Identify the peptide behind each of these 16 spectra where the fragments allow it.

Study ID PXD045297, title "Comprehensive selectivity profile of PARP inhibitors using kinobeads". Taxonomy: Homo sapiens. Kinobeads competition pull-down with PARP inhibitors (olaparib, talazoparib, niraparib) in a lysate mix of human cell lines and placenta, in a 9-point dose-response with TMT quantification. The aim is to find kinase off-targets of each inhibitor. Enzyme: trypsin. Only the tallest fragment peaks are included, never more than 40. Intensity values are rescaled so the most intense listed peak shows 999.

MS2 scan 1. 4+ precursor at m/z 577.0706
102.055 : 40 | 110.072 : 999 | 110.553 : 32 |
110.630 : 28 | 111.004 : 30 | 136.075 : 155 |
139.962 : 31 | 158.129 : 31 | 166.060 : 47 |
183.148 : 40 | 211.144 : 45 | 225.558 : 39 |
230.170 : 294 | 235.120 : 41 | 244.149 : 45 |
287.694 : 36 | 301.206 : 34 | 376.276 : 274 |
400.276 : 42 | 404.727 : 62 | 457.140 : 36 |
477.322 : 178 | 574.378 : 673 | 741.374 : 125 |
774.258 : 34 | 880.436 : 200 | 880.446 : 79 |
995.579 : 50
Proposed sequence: (tmt)-SYREDPIVYEIHPTK(tmt) [fairly confident]
Identified fragments: {"y_1 +K(tmt)": 376.276, "y_2 +T": 477.322, "y_3 +P": 574.378, "y_3++": 287.694, "b_5": 880.436, "b_10++": 741.374, "int(PI-CO)": 183.148, "int(PI)": 211.144, "int(HP)": 235.120, "imm E": 102.055, "imm H": 110.072, "imm Y": 136.075, "intact tag": 230.170}

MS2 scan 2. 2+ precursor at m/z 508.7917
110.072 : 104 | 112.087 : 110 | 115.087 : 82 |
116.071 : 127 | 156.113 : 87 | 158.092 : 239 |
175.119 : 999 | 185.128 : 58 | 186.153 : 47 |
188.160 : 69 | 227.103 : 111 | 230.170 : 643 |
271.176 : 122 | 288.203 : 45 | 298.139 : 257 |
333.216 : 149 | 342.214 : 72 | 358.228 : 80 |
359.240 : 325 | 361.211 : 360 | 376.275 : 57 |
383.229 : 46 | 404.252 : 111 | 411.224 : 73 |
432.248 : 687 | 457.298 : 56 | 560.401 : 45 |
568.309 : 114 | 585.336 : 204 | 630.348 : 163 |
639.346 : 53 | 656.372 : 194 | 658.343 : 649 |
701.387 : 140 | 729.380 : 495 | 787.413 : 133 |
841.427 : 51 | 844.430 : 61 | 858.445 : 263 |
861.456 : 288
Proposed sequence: (tmt)-MAPEALR [confident]
Identified fragments: {"y_1 +R": 175.119, "y_2 +L": 288.203, "y_3 +A": 359.240, "y_5 +PE": 585.336, "y_6 +A": 656.372, "b_1 +(tmt)-M": 361.211, "b_2 +A": 432.248, "b_4 +PE": 658.343, "b_5 +A": 729.380, "y_1-NH3": 158.092, "y_2-NH3": 271.176, "y_3-NH3": 342.214, "y_5-NH3": 568.309, "y_6-NH3": 639.346, "a_1": 333.216, "a_2": 404.252, "a_4": 630.348, "a_5": 701.387, "int(AL)": 185.128, "int(PE)": 227.103, "int(APE)": 298.139, "int(PEAL)": 411.224, "imm R-NH3": 112.087, "intact tag": 230.170}

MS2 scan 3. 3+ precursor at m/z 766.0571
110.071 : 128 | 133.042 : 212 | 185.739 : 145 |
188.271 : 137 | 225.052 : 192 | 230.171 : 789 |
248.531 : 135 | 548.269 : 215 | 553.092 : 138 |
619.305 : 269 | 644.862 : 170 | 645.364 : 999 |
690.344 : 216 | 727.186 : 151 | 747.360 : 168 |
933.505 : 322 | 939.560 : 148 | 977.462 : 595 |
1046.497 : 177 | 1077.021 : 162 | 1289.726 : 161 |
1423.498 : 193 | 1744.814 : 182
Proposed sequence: (tmt)-GESPVDYDGGRTRSDIVSR via the M+1 peak [tentative]
Identified fragments: {"y_8": 933.505, "b_7": 977.462, "intact tag": 230.171}

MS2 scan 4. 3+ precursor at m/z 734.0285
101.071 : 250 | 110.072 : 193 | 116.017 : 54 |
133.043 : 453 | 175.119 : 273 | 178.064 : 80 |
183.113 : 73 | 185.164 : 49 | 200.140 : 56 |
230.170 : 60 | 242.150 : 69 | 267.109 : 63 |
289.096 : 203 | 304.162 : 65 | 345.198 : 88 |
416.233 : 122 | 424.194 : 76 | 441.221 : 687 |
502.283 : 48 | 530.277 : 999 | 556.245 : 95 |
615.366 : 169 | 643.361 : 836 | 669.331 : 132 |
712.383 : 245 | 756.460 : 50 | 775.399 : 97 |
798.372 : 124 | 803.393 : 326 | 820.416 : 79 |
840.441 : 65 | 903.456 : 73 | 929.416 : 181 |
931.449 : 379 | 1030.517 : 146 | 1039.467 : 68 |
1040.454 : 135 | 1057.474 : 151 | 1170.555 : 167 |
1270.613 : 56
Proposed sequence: (tmt)-DANLC(cam)QVIQMELDHER [confident]
Identified fragments: {"y_1 +R": 175.119, "y_2 +E": 304.162, "y_3 +H": 441.221, "y_4 +D": 556.245, "y_5 +L": 669.331, "y_6 +E": 798.372, "y_7 +M": 929.416, "y_8 +Q": 1057.474, "y_9 +I": 1170.555, "b_1 +(tmt)-D": 345.198, "b_2 +A": 416.233, "b_3 +N": 530.277, "b_4 +L": 643.361, "b_5 +C(cam)": 803.393, "b_6 +Q": 931.449, "b_7 +V": 1030.517, "y_3-NH3": 424.194, "y_8-H2O": 1039.467, "y_8-NH3": 1040.454, "a_3": 502.283, "a_4": 615.366, "a_5": 775.399, "a_6": 903.456, "int(IQ)": 242.150, "int(HE)": 267.109, "int(C(cam)Q)": 289.096, "imm Q": 101.071, "imm H": 110.072, "imm C(cam)": 133.043, "intact tag": 230.170}

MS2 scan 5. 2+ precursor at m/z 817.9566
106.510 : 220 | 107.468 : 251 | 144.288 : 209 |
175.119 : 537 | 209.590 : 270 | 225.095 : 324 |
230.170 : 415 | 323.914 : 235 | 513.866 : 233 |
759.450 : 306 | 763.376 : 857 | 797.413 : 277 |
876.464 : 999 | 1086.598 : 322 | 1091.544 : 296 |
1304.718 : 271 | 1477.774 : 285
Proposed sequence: (tmt)-TSGSGSGLPLFVQR [fairly confident]
Identified fragments: {"y_1 +R": 175.119, "y_6": 759.450, "b_7": 763.376, "b_8 +L": 876.464, "b_10 +PL": 1086.598, "intact tag": 230.170}

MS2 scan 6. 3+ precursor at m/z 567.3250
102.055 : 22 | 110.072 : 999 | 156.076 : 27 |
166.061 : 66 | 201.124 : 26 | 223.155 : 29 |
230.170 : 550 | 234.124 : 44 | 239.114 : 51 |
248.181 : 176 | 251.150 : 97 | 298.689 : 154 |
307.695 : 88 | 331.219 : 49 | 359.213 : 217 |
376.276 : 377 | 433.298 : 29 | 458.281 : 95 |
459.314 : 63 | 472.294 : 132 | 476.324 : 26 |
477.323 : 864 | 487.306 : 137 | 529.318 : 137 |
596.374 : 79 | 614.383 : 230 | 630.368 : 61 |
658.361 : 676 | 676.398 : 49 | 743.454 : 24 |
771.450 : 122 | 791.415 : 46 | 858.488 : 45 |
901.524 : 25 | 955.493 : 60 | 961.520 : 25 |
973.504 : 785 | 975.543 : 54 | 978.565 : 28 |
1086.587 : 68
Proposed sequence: (tmt)-ELGEISDIHTK(tmt) [confident]
Identified fragments: {"y_1 +K(tmt)": 376.276, "y_2 +T": 477.323, "y_3 +H": 614.383, "y_3++": 307.695, "b_1 +(tmt)-E": 359.213, "b_2 +L": 472.294, "b_3 +G": 529.318, "b_4 +E": 658.361, "b_5 +I": 771.450, "b_7 +SD": 973.504, "b_8 +I": 1086.587, "y_2-H2O": 459.314, "y_3-H2O": 596.374, "y_3-H2O++": 298.689, "b_7-H2O": 955.493, "a_1": 331.219, "a_4": 630.368, "a_5": 743.454, "int(IS)": 201.124, "int(IH-CO)": 223.155, "int(HT)": 239.114, "int(IH)": 251.150, "imm E": 102.055, "imm H": 110.072, "intact tag": 230.170}

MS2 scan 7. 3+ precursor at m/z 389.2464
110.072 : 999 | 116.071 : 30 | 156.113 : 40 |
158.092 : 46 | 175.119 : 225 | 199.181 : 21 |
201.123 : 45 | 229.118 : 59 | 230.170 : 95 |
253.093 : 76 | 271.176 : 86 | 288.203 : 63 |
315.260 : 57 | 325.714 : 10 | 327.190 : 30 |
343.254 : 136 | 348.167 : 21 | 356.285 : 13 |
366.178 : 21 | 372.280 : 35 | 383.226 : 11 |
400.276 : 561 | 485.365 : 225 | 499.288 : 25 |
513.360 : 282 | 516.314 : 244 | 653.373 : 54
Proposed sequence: (tmt)-LGIHDIIR [confident]
Identified fragments: {"y_1 +R": 175.119, "y_2 +I": 288.203, "y_4 +DI": 516.314, "y_5 +H": 653.373, "y_5++": 327.190, "b_1 +(tmt)-L": 343.254, "b_2 +G": 400.276, "b_3 +I": 513.360, "b_4++ +H": 325.714, "b_5++ +D": 383.226, "y_1-NH3": 158.092, "y_2-NH3": 271.176, "y_4-NH3": 499.288, "a_1": 315.260, "a_2": 372.280, "a_3": 485.365, "int(DI-CO)": 201.123, "int(DI)": 229.118, "int(HD)": 253.093, "int(IHD)": 366.178, "imm H": 110.072, "intact tag": 230.170}

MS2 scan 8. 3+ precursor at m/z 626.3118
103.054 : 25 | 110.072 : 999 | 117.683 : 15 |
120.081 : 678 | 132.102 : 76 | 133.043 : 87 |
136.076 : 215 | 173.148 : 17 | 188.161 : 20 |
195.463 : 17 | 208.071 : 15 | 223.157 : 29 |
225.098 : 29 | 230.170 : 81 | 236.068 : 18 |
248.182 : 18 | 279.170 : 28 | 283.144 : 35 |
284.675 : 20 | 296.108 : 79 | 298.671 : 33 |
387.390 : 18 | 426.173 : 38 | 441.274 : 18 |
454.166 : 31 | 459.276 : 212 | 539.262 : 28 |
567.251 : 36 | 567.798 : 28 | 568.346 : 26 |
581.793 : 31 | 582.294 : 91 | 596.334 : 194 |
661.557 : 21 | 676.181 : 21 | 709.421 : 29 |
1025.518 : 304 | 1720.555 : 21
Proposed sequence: (tmt)-TQHLSNDHIC(cam)YFL [confident]
Identified fragments: {"y_1 +L": 132.102, "y_2 +F": 279.170, "b_2 +(tmt)-TQ": 459.276, "b_3 +H": 596.334, "b_3++": 298.671, "b_4 +L": 709.421, "b_7 +SND": 1025.518, "b_8++ +H": 581.793, "int(SNDH)": 454.166, "imm H": 110.072, "imm F": 120.081, "imm C(cam)": 133.043, "imm Y": 136.076, "intact tag": 230.170}

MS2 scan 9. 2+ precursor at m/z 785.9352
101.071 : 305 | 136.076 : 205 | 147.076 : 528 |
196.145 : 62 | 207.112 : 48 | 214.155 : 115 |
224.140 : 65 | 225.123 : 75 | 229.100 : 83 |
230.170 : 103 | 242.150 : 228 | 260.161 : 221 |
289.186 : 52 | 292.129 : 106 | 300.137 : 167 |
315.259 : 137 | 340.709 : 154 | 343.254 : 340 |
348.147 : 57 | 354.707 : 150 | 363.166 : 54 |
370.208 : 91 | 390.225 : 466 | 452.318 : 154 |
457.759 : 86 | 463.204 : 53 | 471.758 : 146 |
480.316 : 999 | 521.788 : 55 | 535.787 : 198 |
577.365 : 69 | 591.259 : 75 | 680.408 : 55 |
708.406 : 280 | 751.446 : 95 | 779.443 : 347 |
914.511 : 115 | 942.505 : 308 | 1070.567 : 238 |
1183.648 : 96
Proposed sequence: (tmt)-IHPMAYQLQLQ [confident]
Identified fragments: {"y_1 +Q": 147.076, "y_2 +L": 260.161, "b_1 +(tmt)-I": 343.254, "b_2 +H": 480.316, "b_3 +P": 577.365, "b_4 +M": 708.406, "b_5 +A": 779.443, "b_5++": 390.225, "b_6 +Y": 942.505, "b_6++": 471.758, "b_7 +Q": 1070.567, "b_7++": 535.787, "b_8 +L": 1183.648, "y_2-H2O": 242.150, "y_3-H2O": 370.208, "a_1": 315.259, "a_2": 452.318, "a_4": 680.408, "a_5": 751.446, "a_6": 914.511, "int(PM)": 229.100, "int(YQ)": 292.129, "int(PMA)": 300.137, "int(AYQ)": 363.166, "int(PMAY)": 463.204, "int(PMAYQ)": 591.259, "imm Q": 101.071, "imm Y": 136.076, "intact tag": 230.170}

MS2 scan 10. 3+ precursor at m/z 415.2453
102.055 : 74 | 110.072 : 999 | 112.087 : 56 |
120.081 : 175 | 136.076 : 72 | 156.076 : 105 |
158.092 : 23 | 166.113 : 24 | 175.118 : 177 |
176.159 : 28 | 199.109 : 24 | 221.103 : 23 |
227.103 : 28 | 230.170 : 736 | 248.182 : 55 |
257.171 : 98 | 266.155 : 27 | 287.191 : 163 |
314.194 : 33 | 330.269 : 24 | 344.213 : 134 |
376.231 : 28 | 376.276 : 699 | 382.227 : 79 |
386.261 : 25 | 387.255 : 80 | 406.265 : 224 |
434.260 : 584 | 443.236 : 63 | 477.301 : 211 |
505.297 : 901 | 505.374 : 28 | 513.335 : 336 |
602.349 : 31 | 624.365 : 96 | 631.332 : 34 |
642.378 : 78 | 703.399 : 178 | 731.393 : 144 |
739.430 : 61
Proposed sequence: (tmt)-GFAPEHK(tmt) [confident]
Identified fragments: {"y_1 +K(tmt)": 376.276, "y_2 +H": 513.335, "y_2++": 257.171, "y_3 +E": 642.378, "y_4 +P": 739.430, "b_1 +(tmt)-G": 287.191, "b_2 +F": 434.260, "b_3 +A": 505.297, "b_4 +P": 602.349, "b_5 +E": 731.393, "y_3-H2O": 624.365, "a_2": 406.265, "a_3": 477.301, "a_5": 703.399, "int(PE-CO)": 199.109, "int(PE)": 227.103, "imm E": 102.055, "imm H": 110.072, "imm F": 120.081, "intact tag": 230.170}

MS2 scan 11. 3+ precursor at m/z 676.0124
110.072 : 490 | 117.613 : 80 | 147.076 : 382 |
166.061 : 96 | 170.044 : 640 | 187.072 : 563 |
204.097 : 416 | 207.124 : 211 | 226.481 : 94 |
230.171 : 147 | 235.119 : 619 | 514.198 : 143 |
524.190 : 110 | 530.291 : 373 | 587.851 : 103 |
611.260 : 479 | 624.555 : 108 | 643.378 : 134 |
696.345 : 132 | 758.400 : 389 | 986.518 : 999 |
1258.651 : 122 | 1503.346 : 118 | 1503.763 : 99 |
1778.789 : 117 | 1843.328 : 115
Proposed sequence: (tmt)-YHIDLDPHFNDILGQ [fairly confident]
Identified fragments: {"y_1 +Q": 147.076, "y_2 +G": 204.097, "b_2 +(tmt)-YH": 530.291, "b_3 +I": 643.378, "b_4 +D": 758.400, "b_6 +LD": 986.518, "y_2-NH3": 187.072, "int(PH-CO)": 207.124, "int(PH)": 235.119, "int(PHFND)": 611.260, "imm H": 110.072, "intact tag": 230.171}

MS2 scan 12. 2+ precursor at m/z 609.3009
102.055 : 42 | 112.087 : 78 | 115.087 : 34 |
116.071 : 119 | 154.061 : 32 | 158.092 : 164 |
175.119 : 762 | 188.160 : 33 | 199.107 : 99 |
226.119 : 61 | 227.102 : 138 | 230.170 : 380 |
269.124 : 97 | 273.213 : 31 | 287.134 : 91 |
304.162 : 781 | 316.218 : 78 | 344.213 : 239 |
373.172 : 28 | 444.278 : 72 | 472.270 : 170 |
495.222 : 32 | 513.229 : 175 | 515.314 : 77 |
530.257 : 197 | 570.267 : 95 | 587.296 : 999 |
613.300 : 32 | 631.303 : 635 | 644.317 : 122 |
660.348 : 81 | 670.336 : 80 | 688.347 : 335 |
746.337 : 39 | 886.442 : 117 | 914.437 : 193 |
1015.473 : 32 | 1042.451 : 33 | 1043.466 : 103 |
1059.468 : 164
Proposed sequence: (tmt)-NQDTPEER [confident]
Identified fragments: {"y_1 +R": 175.119, "y_2 +E": 304.162, "y_4 +PE": 530.257, "y_5 +T": 631.303, "y_6 +D": 746.337, "b_1 +(tmt)-N": 344.213, "b_2 +Q": 472.270, "b_3 +D": 587.296, "b_4 +T": 688.347, "b_6 +PE": 914.437, "y_1-NH3": 158.092, "y_2-NH3": 287.134, "y_4-NH3": 513.229, "y_5-H2O": 613.300, "b_3-NH3": 570.267, "b_4-H2O": 670.336, "a_1": 316.218, "a_2": 444.278, "a_4": 660.348, "a_6": 886.442, "int(TP)": 199.107, "int(PE)": 227.102, "imm E": 102.055, "imm R-NH3": 112.087, "intact tag": 230.170}

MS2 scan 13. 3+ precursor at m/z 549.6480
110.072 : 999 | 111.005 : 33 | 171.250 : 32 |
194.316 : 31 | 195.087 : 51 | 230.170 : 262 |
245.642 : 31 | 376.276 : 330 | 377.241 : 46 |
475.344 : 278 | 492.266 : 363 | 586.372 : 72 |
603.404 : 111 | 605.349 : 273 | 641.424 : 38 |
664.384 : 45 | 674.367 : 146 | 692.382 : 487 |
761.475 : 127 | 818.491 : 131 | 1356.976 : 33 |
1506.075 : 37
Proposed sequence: (tmt)-FDLSHGSAQVK(tmt) [confident]
Identified fragments: {"y_1 +K(tmt)": 376.276, "y_2 +V": 475.344, "y_3 +Q": 603.404, "y_5 +SA": 761.475, "y_6 +G": 818.491, "b_1 +(tmt)-F": 377.241, "b_2 +D": 492.266, "b_3 +L": 605.349, "b_4 +S": 692.382, "y_3-NH3": 586.372, "b_4-H2O": 674.367, "a_4": 664.384, "int(HG)": 195.087, "imm H": 110.072, "intact tag": 230.170}

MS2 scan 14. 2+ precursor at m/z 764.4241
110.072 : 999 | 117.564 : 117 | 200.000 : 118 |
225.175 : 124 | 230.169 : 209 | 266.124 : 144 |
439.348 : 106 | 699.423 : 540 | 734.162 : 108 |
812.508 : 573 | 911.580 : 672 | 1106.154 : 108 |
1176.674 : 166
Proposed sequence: (tmt)-NIIELVHQVSM(ox) [tentative]
Identified fragments: {"b_4": 699.423, "b_5 +L": 812.508, "b_6 +V": 911.580, "b_8 +HQ": 1176.674, "int(HQ)": 266.124, "imm H": 110.072, "intact tag": 230.169}

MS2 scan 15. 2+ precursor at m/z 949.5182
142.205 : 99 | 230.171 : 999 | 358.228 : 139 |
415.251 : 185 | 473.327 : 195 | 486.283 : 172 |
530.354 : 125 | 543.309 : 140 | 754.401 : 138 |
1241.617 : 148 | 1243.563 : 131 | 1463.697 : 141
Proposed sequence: (tmt)-QGAGGPGPGGFGAQGPK(tmt) [fairly confident]
Identified fragments: {"y_2 +PK(tmt)": 473.327, "y_3 +G": 530.354, "b_1 +(tmt)-Q": 358.228, "b_2 +G": 415.251, "b_3 +A": 486.283, "b_4 +G": 543.309, "b_7 +GPG": 754.401, "intact tag": 230.171}

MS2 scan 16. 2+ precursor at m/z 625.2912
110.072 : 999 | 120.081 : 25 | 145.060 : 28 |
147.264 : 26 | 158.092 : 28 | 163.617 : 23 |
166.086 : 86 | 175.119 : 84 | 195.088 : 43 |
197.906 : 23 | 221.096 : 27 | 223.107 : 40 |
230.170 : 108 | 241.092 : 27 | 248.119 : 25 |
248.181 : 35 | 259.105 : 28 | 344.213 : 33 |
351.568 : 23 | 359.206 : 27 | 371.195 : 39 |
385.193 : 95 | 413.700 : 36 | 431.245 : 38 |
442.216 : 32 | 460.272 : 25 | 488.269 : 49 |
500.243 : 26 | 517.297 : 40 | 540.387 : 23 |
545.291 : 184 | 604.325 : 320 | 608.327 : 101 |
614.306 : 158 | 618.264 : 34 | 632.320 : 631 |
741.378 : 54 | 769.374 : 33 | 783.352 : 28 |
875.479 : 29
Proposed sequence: (tmt)-GGSGGSHGGGSGF [confident]
Identified fragments: {"y_1 +F": 166.086, "y_2 +G": 223.107, "y_7": 618.264, "b_2 +(tmt)-GG": 344.213, "b_3 +S": 431.245, "b_4 +G": 488.269, "b_5 +G": 545.291, "b_6 +S": 632.320, "b_7 +H": 769.374, "b_7++": 385.193, "b_8++ +G": 413.700, "b_9++ +G": 442.216, "b_6-H2O": 614.306, "a_4": 460.272, "a_5": 517.297, "a_6": 604.325, "int(GS)": 145.060, "int(HG)": 195.088, "int(GSGG)": 259.105, "imm H": 110.072, "imm F": 120.081, "intact tag": 230.170}